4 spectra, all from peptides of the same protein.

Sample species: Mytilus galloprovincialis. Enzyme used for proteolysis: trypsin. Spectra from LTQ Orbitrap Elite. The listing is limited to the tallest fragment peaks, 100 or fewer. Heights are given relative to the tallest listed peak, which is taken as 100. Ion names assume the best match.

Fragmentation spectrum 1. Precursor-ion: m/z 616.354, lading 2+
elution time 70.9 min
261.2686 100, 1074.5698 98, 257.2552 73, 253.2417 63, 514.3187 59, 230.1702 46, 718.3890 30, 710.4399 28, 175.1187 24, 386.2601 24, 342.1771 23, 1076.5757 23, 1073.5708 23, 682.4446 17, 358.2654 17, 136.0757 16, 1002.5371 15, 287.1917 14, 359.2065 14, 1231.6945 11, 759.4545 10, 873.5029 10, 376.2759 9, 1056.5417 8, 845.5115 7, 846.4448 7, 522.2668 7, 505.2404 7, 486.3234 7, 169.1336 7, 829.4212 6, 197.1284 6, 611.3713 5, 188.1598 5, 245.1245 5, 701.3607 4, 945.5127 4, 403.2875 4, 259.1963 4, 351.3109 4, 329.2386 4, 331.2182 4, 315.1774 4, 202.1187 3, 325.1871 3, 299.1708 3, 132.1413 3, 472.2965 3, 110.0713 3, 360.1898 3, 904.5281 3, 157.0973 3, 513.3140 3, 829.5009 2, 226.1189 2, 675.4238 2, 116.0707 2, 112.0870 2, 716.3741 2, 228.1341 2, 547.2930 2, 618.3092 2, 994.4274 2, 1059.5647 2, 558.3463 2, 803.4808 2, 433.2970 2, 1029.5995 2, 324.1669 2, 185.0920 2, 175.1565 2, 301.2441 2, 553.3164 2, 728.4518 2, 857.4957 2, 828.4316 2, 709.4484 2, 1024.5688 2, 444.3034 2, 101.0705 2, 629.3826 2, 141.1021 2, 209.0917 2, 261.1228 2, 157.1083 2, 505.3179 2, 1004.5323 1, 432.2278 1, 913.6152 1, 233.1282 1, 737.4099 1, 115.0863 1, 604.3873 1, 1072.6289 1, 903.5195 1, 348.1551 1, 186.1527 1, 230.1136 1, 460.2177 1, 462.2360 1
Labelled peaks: 514.3187 -> b3 | 230.1702 -> whole tag | 718.3890 -> y6 | 710.4399 -> b5 | 175.1187 -> y1 | 386.2601 -> b2 | 342.1771 -> y3-NH3 | 682.4446 -> a5 | 358.2654 -> a2 | 136.0757 -> immonium Y | 287.1917 -> b1 | 359.2065 -> y3 | 1231.6945 -> prec | 873.5029 -> b6 | 845.5115 -> a6 | 846.4448 -> y7 | 522.2668 -> y4 | 505.2404 -> y4-NH3 | 486.3234 -> a3 | 829.4212 -> y7-NH3 | 611.3713 -> b4 | 245.1245 -> y2-NH3 | 701.3607 -> y6-NH3 | 945.5127 -> y8 | 259.1963 -> a1 | 325.1871 -> VQP internal | 360.1898 -> PVY internal | 112.0870 -> immonium R-NH3 | 828.4316 -> y7-H2O | 101.0705 -> immonium Q | 157.1083 -> y1-H2O | 348.1551 -> YPS internal
Assignment: (tmt)-GVQPVYPSR, 99%

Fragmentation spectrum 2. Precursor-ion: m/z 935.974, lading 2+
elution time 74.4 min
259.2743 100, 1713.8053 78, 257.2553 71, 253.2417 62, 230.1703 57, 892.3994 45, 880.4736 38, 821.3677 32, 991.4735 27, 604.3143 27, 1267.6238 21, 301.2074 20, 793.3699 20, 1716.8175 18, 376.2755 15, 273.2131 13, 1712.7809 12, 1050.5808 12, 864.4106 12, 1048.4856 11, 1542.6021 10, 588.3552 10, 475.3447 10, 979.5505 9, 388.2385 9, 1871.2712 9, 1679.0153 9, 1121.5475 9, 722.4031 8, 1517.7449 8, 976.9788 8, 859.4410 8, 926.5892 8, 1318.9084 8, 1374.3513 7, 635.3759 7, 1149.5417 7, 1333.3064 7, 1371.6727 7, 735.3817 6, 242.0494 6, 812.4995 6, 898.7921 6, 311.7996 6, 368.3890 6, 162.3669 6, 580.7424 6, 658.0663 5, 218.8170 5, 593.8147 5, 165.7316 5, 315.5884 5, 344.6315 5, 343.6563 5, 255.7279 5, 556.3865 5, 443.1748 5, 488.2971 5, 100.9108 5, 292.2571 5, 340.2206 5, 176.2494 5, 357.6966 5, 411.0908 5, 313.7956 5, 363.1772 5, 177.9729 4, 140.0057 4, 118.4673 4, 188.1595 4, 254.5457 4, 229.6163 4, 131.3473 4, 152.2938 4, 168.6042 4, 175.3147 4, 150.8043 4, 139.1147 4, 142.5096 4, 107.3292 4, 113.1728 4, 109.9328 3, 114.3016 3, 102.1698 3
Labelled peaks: 230.1703 -> whole tag | 892.3994 -> b7 | 880.4736 -> y6 | 821.3677 -> b6 | 991.4735 -> b8 | 604.3143 -> b4 | 1267.6238 -> y10 | 301.2074 -> b1 | 793.3699 -> a6 | 376.2755 -> y1 | 273.2131 -> a1 | 1050.5808 -> y8 | 864.4106 -> a7 | 1048.4856 -> b9 | 475.3447 -> y2 | 979.5505 -> y7 | 388.2385 -> b2 | 1121.5475 -> a10 | 722.4031 -> y4 | 635.3759 -> y3 | 1149.5417 -> b10
Assignment: (tmt)-ASTDGC(cam)AVGTSC(cam)VK(tmt), 99%

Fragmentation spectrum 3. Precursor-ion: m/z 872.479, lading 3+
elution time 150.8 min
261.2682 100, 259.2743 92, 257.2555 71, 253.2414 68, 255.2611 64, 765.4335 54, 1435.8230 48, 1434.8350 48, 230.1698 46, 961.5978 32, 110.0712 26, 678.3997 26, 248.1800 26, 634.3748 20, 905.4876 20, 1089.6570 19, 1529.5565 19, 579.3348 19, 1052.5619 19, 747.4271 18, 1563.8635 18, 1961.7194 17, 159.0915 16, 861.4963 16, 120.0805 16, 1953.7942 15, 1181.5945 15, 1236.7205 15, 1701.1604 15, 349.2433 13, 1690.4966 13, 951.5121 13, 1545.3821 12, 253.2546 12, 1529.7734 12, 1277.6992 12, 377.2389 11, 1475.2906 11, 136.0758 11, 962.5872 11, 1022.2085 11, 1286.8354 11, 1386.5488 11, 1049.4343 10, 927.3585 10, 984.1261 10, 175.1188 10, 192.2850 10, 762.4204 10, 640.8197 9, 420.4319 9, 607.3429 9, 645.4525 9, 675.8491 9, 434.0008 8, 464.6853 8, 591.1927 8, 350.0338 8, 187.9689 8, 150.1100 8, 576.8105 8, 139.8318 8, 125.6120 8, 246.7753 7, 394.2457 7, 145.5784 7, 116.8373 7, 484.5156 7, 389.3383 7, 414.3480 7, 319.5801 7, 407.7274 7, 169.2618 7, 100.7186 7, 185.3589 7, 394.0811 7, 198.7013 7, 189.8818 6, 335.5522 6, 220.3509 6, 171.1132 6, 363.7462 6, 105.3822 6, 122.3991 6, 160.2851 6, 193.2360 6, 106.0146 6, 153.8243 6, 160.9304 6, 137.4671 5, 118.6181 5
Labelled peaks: 765.4335 -> b5 | 1434.8350 -> y11 | 230.1698 -> whole tag | 961.5978 -> y7 | 678.3997 -> b4 | 1089.6570 -> y8 | 579.3348 -> b3 | 1052.5619 -> b7 | 747.4271 -> b5-H2O | 1563.8635 -> y12 | 159.0915 -> immonium W | 120.0805 -> immonium F | 1181.5945 -> b8 | 1236.7205 -> y9 | 349.2433 -> a1 | 951.5121 -> b6 | 377.2389 -> b1 | 175.1188 -> y1 | 645.4525 -> y3
Assignment: (tmt)-FTTVSWTEPTFQGASTIK(tmt)R, 99%

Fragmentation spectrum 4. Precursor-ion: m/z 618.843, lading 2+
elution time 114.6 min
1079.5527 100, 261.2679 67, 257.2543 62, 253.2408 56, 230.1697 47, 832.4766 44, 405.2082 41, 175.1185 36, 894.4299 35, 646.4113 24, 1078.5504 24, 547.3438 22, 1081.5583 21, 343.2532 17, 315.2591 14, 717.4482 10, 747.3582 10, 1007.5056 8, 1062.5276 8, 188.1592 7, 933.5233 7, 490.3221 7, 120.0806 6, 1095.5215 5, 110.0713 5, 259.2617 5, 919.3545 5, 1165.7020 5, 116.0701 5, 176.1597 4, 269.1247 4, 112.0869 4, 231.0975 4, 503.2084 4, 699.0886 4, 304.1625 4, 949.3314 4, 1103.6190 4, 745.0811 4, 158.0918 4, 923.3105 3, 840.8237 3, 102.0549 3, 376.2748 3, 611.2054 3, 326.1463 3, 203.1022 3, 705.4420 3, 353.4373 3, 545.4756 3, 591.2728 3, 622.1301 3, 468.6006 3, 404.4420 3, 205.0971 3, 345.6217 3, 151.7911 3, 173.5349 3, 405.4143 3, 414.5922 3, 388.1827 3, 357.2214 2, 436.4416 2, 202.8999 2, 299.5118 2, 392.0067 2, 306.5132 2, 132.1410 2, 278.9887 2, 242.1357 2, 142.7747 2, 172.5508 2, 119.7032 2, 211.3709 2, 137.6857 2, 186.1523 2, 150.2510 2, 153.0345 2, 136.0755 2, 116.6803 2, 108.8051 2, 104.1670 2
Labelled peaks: 230.1697 -> whole tag | 832.4766 -> b6 | 405.2082 -> y3 | 175.1185 -> y1 | 894.4299 -> y8 | 646.4113 -> b4 | 547.3438 -> b3 | 343.2532 -> b1 | 315.2591 -> a1 | 717.4482 -> b5 | 747.3582 -> y7 | 933.5233 -> b7 | 490.3221 -> b2 | 120.0806 -> immonium F | 112.0869 -> immonium R-NH3 | 503.2084 -> y4-NH3 | 304.1625 -> y2 | 158.0918 -> y1-NH3 | 102.0549 -> immonium E | 591.2728 -> y5 | 388.1827 -> y3-NH3
Assignment: (tmt)-LFGVADTER, 99%

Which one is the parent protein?
Uncharacterized protein (MGAL_10B087800, A0A8B6HRU8).